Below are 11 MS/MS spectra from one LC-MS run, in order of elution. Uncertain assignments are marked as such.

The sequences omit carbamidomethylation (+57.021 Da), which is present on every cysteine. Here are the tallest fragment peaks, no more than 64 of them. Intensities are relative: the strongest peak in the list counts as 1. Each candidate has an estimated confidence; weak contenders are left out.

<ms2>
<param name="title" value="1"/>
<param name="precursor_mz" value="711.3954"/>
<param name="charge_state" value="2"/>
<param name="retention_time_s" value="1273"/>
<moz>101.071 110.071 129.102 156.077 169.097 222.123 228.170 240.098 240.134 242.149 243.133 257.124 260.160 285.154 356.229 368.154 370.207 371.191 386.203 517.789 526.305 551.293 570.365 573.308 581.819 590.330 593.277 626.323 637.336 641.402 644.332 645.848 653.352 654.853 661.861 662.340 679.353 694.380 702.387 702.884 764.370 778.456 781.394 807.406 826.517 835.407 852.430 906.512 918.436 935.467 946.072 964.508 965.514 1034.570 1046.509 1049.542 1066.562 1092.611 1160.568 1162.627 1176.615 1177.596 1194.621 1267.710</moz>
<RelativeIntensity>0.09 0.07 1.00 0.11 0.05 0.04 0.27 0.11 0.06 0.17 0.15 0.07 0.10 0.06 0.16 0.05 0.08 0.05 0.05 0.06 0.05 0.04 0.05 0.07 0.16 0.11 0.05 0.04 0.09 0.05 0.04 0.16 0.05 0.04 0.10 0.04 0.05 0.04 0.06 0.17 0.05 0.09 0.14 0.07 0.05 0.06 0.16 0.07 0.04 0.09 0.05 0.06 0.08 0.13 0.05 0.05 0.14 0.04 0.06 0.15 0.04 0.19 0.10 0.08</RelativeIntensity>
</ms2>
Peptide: VKQTIAHQQQQL
Reliability: 0.99
Could also be: none close
Theoretical neutral mass: 1420.7787 Da; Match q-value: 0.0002
What each peak is: y2 at 260.16, y5 at 644.33, y6 at 781.39, y7 at 852.43, y8 at 965.51, y9 at 1066.56, y10 at 1194.62, y11^2 at 661.86, b2 at 228.17, b3 at 356.23, b5 at 570.37, b6 at 641.40, b7 at 778.46, b8 at 906.51, b9 at 1034.57, b9^2 at 517.79, b10 at 1162.63, b10^2 at 581.82, b11^2 at 645.85, y2-H2O at 242.15, y2-NH3 at 243.13, y3-H2O at 370.21, y3-NH3 at 371.19, y6-NH3 at 764.37, y7-NH3 at 835.41, y9-NH3 at 1049.54, y10-H2O at 1176.62, y10-NH3 at 1177.60, y11-NH3^2 at 653.35, b10-NH3^2 at 573.31, b11-NH3^2 at 637.34, p-H2O^2 at 702.39, p-NH3^2 at 702.88, int(QQ) at 257.12, Imm-Q at 101.07, Imm-H at 110.07

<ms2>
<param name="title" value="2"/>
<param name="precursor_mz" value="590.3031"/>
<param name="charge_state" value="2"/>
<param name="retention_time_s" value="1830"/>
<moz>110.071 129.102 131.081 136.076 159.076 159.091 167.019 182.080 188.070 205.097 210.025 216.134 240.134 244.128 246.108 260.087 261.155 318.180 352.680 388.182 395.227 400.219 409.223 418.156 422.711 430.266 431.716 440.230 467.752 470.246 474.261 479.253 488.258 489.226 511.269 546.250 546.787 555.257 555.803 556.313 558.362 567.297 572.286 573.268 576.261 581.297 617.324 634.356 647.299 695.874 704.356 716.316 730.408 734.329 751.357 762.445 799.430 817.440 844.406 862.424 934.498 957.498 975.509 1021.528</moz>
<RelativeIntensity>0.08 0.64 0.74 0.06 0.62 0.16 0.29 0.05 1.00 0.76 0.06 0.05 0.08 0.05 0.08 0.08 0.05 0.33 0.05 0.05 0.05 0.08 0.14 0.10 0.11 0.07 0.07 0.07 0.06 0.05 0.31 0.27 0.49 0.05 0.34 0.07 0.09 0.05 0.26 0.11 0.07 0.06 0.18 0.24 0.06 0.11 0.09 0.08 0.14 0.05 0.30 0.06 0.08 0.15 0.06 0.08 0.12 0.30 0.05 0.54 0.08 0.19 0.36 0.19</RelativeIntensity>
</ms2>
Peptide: SASGDKTSKIW
Reliability: 0.99
Could also be: none close
Theoretical neutral mass: 1178.5932 Da; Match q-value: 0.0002
What each peak is: y1 at 205.10, y2 at 318.18, y5 at 634.36, y6 at 762.45, y8 at 934.50, y8^2 at 467.75, y9 at 1021.53, y9^2 at 511.27, y10^2 at 546.79, b2 at 159.08, b3 at 246.11, b5 at 418.16, b6 at 546.25, b7 at 647.30, b8 at 734.33, b9 at 862.42, b9^2 at 431.72, b10 at 975.51, b10^2 at 488.26, y5-NH3 at 617.32, b8-H2O at 716.32, b9-H2O^2 at 422.71, b10-H2O at 957.50, b10-H2O^2 at 479.25, a2 at 131.08, p-H2O^2 at 581.30, int(SK) at 216.13, int(DK) at 244.13, int(SGD) at 260.09, int(SGDK) at 388.18, int(TSKI) at 430.27, Imm-W at 159.09

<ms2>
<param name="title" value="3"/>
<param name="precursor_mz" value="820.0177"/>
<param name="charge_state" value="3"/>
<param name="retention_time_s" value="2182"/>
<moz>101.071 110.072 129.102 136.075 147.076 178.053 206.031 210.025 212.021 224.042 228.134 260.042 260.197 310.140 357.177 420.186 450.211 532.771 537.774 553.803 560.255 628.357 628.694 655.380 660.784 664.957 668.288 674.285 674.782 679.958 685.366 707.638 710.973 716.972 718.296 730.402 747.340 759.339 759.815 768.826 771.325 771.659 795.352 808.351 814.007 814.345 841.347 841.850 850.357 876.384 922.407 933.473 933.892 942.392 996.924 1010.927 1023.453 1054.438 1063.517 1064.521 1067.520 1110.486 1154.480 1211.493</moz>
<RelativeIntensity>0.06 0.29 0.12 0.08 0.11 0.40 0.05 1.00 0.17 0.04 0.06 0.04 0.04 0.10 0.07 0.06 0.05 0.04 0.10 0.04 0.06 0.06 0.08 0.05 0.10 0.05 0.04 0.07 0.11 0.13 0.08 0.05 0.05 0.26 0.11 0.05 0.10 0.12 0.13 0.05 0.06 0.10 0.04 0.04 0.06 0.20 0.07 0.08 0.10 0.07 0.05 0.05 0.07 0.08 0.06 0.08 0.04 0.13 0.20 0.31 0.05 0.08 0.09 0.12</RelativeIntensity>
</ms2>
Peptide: RCLTTDEYDGHSTYPSHQYQ
Reliability: 0.99
Could also be: none close
Theoretical neutral mass: 2457.0292 Da; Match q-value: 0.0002
What each peak is: y1 at 147.08, y2 at 310.14, y6 at 759.34, y7 at 922.41, y8 at 1023.45, y9 at 1110.49, b6 at 747.34, b7 at 876.38, b9 at 1154.48, b10 at 1211.49, b11^2 at 674.78, b12^2 at 718.30, b13^2 at 768.83, b14^2 at 850.36, b16^2 at 942.39, b17^2 at 1010.93, y3-H2O at 420.19, b13-H2O^2 at 759.82, b14-H2O^2 at 841.35, b14-NH3^2 at 841.85, b16-NH3^2 at 933.89, p-H2O^3 at 814.01, p-NH3^3 at 814.35, int(PSHQ) at 450.21, Imm-Q at 101.07, Imm-H at 110.07, Imm-Y at 136.08

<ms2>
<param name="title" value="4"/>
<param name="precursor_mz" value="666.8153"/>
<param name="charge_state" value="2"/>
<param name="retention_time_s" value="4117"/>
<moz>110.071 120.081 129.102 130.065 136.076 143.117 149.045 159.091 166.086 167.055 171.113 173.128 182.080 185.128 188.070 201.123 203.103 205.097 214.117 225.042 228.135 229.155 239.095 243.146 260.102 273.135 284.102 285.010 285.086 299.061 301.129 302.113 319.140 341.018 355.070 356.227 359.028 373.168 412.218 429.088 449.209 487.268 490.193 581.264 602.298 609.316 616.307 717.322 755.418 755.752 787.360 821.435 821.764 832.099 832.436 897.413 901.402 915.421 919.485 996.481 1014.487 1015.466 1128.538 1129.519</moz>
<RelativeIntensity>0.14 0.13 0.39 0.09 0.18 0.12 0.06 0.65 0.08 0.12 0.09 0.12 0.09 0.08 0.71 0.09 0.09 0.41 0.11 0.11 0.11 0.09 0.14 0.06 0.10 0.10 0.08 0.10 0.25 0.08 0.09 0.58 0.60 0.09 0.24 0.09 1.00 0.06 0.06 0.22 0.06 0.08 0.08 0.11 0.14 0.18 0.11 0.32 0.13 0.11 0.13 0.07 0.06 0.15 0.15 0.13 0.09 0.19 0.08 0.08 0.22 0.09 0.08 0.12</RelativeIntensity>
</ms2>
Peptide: INKMDDPTVNW
Reliability: 0.99
Could also be: none close
Theoretical neutral mass: 1331.6180 Da; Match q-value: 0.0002
What each peak is: y1 at 205.10, y2 at 319.14, y5 at 616.31, b2 at 228.14, b3 at 356.23, b4 at 487.27, b5 at 602.30, b6 at 717.32, b8 at 915.42, b9 at 1014.49, b10 at 1128.54, y2-H2O at 301.13, y2-NH3 at 302.11, b8-H2O at 897.41, b8-H2O^2 at 449.21, b9-H2O at 996.48, int(PTVN) at 412.22, int(KMDD) at 490.19, Imm-W at 159.09

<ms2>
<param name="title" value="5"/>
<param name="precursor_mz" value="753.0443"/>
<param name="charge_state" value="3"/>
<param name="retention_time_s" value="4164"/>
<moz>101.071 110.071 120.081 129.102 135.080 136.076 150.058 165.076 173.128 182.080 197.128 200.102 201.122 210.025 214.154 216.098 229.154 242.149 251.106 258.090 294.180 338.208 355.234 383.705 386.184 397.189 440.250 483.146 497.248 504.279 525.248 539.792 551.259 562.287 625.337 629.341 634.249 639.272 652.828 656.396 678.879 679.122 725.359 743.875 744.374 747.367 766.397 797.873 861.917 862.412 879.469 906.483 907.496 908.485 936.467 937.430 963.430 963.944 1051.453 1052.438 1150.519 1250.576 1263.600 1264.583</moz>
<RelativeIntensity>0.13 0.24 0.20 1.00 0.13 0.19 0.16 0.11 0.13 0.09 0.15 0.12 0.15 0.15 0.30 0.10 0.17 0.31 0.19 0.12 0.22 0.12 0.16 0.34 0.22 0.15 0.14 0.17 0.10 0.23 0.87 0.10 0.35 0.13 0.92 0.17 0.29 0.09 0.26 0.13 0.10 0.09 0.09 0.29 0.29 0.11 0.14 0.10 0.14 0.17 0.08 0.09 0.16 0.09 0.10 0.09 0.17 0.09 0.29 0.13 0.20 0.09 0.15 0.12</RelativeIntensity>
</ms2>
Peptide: MREIVHIQAGQCGNQIGAKF
Reliability: 0.45
Could also be: MREIVHLQAGQCGNQIGAKF - 0.45
The I/L forms fit the peaks equally well.
What each peak is, taking the likeliest candidate: y2 at 294.18, y12 at 1250.58, b5 at 629.34, b6 at 766.40, b6^2 at 383.71, b7^2 at 440.25, b8^2 at 504.28, b9^2 at 539.79, b14^2 at 797.87, b15^2 at 861.92, p-NH3^3 at 747.37, Imm-Q at 101.07, Imm-H at 110.07, Imm-F at 120.08, b15^2 13C at 862.41

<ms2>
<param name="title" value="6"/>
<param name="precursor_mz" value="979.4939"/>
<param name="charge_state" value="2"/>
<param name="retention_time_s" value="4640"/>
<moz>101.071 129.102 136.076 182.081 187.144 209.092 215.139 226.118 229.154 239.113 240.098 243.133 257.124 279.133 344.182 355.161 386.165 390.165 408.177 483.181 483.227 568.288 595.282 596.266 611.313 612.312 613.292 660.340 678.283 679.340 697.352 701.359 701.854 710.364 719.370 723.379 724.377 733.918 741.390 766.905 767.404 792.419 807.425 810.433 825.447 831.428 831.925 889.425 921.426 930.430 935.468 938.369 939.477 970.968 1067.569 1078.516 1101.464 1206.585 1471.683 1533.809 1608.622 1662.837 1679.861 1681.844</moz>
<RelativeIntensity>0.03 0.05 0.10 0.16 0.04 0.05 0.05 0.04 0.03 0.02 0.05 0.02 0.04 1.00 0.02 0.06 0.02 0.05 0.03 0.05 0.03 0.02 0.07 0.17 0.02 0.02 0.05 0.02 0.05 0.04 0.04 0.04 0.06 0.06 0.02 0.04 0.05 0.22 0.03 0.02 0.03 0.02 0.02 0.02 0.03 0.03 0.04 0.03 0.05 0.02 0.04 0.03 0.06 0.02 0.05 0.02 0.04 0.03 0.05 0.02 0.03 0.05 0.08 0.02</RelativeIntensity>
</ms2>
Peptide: QQENLKPQEQLTLEPY
Reliability: 0.99
Could also be: none close
Theoretical neutral mass: 1956.9793 Da; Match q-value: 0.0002
What each peak is: y1 at 182.08, y2 at 279.13, y3 at 408.18, b2 at 257.12, b3 at 386.17, b5 at 613.29, b6 at 741.39, b12^2 at 719.37, b14 at 1679.86, y3-H2O at 390.17, b2-H2O at 239.11, b2-NH3 at 240.10, b4-NH3 at 483.18, b5-H2O at 595.28, b5-NH3 at 596.27, b6-H2O at 723.38, b9-NH3 at 1078.52, b10-NH3 at 1206.59, b11-NH3^2 at 660.34, b12-H2O^2 at 710.36, b13-H2O^2 at 766.91, b13-NH3^2 at 767.40, b14-NH3 at 1662.84, b14-H2O^2 at 831.43, b14-NH3^2 at 831.93, a1 at 101.07, int(LT-CO) at 187.14, int(LT) at 215.14, int(PQ) at 226.12, int(LE) at 243.13, int(TLE) at 344.18, int(PQE) at 355.16, int(PQEQLT) at 697.35, Imm-Y at 136.08

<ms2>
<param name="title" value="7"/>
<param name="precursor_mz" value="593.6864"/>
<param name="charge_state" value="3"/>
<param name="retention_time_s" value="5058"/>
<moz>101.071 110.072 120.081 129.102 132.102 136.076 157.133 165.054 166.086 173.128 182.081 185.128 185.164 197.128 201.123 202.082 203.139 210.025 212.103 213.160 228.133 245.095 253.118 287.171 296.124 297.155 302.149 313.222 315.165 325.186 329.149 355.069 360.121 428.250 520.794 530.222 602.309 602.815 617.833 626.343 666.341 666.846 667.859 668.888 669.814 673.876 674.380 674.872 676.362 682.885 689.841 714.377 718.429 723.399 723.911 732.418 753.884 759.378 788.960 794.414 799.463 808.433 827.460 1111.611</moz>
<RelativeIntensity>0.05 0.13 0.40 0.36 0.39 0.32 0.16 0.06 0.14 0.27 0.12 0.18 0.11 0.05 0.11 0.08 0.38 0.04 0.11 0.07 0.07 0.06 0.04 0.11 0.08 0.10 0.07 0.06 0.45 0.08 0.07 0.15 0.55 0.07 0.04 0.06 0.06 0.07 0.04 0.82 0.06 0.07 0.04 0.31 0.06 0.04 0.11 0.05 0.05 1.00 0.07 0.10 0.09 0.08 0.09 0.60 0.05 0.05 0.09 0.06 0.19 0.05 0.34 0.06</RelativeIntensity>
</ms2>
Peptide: VKELQRQASPNIVIAL
Reliability: 0.90
Could also be: none close
Theoretical neutral mass: 1778.0414 Da; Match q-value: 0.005
What each peak is: y1 at 132.10, y2 at 203.14, b9^2 at 520.79, b11^2 at 626.34, b12^2 at 682.89, b13^2 at 732.42, b14^2 at 788.96, y2-H2O at 185.13, b11-NH3^2 at 617.83, b12-H2O^2 at 673.88, b13-NH3^2 at 723.91, int(PNI) at 325.19, Imm-Q at 101.07

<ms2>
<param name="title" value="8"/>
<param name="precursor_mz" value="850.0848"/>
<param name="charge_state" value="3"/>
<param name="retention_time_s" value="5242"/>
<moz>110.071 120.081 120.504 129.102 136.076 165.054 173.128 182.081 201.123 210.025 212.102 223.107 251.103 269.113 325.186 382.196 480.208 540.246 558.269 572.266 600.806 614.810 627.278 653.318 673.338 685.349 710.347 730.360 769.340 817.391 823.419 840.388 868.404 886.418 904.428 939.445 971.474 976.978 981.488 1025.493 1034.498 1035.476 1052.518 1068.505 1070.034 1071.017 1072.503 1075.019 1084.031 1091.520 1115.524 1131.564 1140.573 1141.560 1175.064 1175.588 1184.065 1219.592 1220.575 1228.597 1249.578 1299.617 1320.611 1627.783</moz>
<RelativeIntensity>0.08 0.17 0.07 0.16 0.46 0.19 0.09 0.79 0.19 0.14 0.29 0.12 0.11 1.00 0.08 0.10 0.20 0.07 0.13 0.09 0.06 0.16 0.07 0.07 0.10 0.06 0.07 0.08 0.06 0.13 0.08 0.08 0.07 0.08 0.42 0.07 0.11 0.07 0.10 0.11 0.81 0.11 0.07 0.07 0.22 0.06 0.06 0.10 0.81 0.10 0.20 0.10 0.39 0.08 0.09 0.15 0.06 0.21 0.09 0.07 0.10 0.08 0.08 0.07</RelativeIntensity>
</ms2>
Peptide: GGRVTAMGSSPNIASAGLSHTDVLSY
Reliability: 0.90
Could also be: none close
Theoretical neutral mass: 2547.2388 Da; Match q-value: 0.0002
What each peak is: y1 at 182.08, y2 at 269.11, y3 at 382.20, y9 at 1034.50, y10 at 1091.52, b7 at 673.34, b8 at 730.36, b9 at 817.39, b10 at 904.43, b12 at 1115.52, b12^2 at 558.27, b13 at 1228.60, b13^2 at 614.81, b21^2 at 976.98, b23^2 at 1084.03, b24^2 at 1140.57, y2-H2O at 251.10, y16-NH3 at 1627.78, b10-H2O at 886.42, b22-H2O^2 at 1025.49, b23-H2O^2 at 1075.02, b24-H2O^2 at 1131.56, b25-H2O^2 at 1175.06, b25-NH3^2 at 1175.59, int(VT-CO) at 173.13, int(VT) at 201.12, int(PN) at 212.10, int(PNI) at 325.19, Imm-H at 110.07, Imm-Y at 136.08

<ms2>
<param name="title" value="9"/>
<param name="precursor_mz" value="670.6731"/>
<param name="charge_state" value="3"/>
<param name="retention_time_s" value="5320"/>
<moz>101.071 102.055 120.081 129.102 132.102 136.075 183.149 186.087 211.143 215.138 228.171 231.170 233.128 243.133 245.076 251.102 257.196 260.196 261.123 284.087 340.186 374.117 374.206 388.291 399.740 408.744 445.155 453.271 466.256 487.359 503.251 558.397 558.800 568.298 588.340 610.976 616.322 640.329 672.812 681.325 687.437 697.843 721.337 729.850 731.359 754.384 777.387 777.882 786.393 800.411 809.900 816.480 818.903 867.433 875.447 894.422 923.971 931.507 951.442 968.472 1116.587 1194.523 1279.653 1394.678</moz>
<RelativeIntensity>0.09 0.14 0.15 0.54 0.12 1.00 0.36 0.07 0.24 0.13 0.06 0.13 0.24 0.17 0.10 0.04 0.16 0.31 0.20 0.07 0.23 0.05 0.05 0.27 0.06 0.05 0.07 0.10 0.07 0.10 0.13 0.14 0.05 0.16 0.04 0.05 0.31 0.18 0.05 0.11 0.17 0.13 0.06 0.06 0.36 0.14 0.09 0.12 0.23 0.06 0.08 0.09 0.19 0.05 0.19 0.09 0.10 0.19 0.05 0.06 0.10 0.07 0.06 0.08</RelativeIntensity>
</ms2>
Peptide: YPLEIDYGQDEEAVKKL
Reliability: 0.99
Could also be: none close
Theoretical neutral mass: 2008.9993 Da; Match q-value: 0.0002
What each peak is: y1 at 132.10, y2 at 260.20, y3 at 388.29, y4 at 487.36, y5 at 558.40, y6 at 687.44, y7 at 816.48, y7^2 at 408.74, y8 at 931.51, y8^2 at 466.26, y10 at 1116.59, y10^2 at 558.80, y11 at 1279.65, y11^2 at 640.33, y12 at 1394.68, y12^2 at 697.84, y13^2 at 754.38, y14^2 at 818.90, y15^2 at 875.45, y16^2 at 923.97, y16^3 at 616.32, b2 at 261.12, b3 at 374.21, b4 at 503.25, b6 at 731.36, b7 at 894.42, b8 at 951.44, b10 at 1194.52, y7-H2O^2 at 399.74, y14-H2O^2 at 809.90, a2 at 233.13, int(PL-CO) at 183.15, int(GQ) at 186.09, int(PL) at 211.14, int(LE-CO) at 215.14, int(VK) at 228.17, int(LE) at 243.13, int(DE) at 245.08, int(KK) at 257.20, int(PLE) at 340.19, int(DEE) at 374.12, int(DEEA) at 445.16, int(PLEI) at 453.27, int(PLEID) at 568.30, Imm-Q at 101.07, Imm-E at 102.06, Imm-Y at 136.08

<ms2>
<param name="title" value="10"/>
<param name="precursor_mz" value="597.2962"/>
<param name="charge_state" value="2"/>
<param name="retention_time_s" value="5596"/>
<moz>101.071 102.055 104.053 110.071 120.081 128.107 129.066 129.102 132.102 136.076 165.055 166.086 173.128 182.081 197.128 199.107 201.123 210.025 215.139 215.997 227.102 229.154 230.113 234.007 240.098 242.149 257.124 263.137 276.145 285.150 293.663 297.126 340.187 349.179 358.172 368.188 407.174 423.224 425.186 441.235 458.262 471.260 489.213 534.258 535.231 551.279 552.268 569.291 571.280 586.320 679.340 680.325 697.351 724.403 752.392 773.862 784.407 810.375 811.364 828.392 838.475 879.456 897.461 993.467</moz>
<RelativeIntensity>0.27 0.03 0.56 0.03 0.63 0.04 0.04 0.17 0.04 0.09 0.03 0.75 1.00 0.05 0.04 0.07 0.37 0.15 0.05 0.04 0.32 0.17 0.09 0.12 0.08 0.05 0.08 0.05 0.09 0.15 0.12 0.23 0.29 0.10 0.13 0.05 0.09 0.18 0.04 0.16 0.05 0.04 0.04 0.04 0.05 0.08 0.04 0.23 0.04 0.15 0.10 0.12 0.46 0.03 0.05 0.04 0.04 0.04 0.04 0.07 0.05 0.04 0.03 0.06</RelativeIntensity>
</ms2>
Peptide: TVPELTQQMF
Reliability: 0.90
Could also be: none close
Theoretical neutral mass: 1192.5798 Da; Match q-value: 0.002
What each peak is: y1 at 166.09, y2 at 297.13, y3 at 425.19, y8 at 993.47, b2 at 201.12, b8 at 897.46, y3-H2O at 407.17, y4-H2O at 535.23, b8-H2O at 879.46, a2 at 173.13, int(VP) at 197.13, int(PE-CO) at 199.11, int(LT) at 215.14, int(PE) at 227.10, int(TQ) at 230.11, int(QQ) at 257.12, int(PEL) at 340.19, int(TQQ) at 358.17, int(PELT) at 441.24, int(TQQM) at 489.21, int(PELTQ) at 569.29, int(PELTQQ) at 697.35, Imm-Q at 101.07, Imm-E at 102.06, Imm-M at 104.05, Imm-F at 120.08

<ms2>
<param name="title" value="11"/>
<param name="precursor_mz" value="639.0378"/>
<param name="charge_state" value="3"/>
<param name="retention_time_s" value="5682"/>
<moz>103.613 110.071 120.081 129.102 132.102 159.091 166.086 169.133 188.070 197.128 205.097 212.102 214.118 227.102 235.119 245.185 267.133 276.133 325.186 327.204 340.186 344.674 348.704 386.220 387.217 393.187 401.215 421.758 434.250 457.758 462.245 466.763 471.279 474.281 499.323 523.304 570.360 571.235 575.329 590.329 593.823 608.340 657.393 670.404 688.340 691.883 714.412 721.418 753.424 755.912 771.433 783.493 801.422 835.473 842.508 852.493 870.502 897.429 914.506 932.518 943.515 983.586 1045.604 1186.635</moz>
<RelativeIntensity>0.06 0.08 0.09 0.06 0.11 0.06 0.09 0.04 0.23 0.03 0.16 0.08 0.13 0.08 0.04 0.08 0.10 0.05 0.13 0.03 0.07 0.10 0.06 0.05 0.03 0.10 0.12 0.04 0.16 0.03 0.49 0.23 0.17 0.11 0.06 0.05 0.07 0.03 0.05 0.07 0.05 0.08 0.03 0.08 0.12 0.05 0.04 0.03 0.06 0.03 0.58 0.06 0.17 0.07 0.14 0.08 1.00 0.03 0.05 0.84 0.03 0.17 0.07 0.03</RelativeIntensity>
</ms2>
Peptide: KGVTIASGGVLPNIHPELL
Reliability: 0.99
Could also be: none close
Theoretical neutral mass: 1914.0938 Da; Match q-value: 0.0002
What each peak is: y1 at 132.10, y2 at 245.19, y4 at 471.28, y5 at 608.34, y6 at 721.42, y7 at 835.47, y8 at 932.52, y8^2 at 466.76, y9 at 1045.60, y9^2 at 523.30, b5 at 499.32, b6 at 570.36, b7 at 657.39, b8 at 714.41, b9 at 771.43, b9^2 at 386.22, b10 at 870.50, b11 at 983.59, y5-H2O at 590.33, y8-H2O at 914.51, y8-H2O^2 at 457.76, b8-H2O^2 at 348.70, b9-H2O at 753.42, b10-H2O at 852.49, a10 at 842.51, int(PN) at 212.10, int(GGV) at 214.12, int(PE) at 227.10, int(HP) at 235.12, int(LPN) at 325.19, int(GGVL) at 327.20, int(PEL) at 340.19, int(PNIH) at 462.25, int(PNIHPE) at 688.34, Imm-H at 110.07

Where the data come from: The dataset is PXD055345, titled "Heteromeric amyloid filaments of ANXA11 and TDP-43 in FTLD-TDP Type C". Origin (species): Homo sapiens. Experimental condition: material: prefrontal cortex, sarkosyl-insoluble filament extract; clinical group: FTLD-TDP type C; extract: sarkosyl-insoluble, chymotrypsin digest; fraction: 2. Cleavage enzyme: chymotrypsin. Precursors were fragmented using HCD; instrument: Q Exactive Plus.